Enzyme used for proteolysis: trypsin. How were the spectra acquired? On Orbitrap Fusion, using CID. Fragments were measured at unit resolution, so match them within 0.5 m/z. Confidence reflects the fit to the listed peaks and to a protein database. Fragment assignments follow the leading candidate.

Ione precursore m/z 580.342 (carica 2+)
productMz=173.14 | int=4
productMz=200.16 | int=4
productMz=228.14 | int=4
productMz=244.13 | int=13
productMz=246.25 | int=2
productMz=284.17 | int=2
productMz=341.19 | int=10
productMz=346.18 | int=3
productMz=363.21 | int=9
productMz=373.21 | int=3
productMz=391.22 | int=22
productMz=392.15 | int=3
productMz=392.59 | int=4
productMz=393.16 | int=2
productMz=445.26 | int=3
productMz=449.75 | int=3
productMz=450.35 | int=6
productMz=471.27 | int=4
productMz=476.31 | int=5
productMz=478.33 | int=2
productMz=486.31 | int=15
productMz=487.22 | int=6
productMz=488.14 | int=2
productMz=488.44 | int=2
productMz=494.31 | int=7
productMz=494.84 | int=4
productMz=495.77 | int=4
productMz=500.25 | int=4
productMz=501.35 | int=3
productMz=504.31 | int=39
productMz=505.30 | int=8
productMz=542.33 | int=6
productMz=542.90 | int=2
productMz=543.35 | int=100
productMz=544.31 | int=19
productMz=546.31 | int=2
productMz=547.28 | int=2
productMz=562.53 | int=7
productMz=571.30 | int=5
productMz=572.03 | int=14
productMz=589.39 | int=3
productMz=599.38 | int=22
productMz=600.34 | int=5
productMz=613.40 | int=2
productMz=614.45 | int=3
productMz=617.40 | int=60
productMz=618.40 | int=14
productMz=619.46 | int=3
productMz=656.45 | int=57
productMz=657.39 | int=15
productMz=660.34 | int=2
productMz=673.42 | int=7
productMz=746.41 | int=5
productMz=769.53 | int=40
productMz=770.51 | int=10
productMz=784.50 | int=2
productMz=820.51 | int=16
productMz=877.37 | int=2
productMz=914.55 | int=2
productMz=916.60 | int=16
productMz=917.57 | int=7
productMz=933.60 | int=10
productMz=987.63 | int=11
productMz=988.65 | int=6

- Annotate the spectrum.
  y2 +AR	246.25
y5 +PTV	543.35
y6 +L	656.45
y7 +L	769.53
y8 +F	916.60
y9 +A	987.63
y9^2	494.31
b2 +TA	173.14
b3 +A	244.13
b4 +F	391.22
b5 +L	504.31
b6 +L	617.40
b9 +PTV	914.55
y2-H2O	228.14
b4-H2O	373.21
b5-H2O	486.31
b6-H2O	599.38
a4	363.21
a5	476.31
a6	589.39
b4 M+1	392.15
b5-H2O M+1	487.22
b5 M+1	505.30
y5 M+1	544.31
b6-H2O M+1	600.34
b6 M+1	618.40
y6 M+1	657.39
y7 M+1	770.51
y8 M+1	917.57
y9 M+1	988.65

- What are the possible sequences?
  TAAFLLPTVAR
Confidence: very high, 99%

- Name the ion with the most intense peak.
  The peak at m/z 543.35 is assigned to y5, which represents the last 5 residues (PTVAR), charge 1+.

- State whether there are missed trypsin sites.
  Zero missed sites.

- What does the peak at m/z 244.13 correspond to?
  m/z 244.13 is identified as b3, representing the first 3 residues (TAA), charge 1+.

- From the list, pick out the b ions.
  b2, b3, b4, b5, b6 and b9.